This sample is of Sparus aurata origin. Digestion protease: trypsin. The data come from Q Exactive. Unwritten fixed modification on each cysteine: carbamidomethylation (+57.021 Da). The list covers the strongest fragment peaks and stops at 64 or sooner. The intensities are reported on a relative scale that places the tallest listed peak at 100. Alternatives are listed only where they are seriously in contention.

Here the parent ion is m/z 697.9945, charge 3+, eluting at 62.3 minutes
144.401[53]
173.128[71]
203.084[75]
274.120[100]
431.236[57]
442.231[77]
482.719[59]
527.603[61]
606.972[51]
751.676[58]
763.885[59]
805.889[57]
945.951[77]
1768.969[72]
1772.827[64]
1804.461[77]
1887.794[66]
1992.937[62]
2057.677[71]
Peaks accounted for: 431.236 y4+, 203.084 b2+ +MA, 274.120 b3+ +A
Candidate: MAAITNYMEGRPNPDAQGR, about even, 60%
Observed mass: 2090.962 Da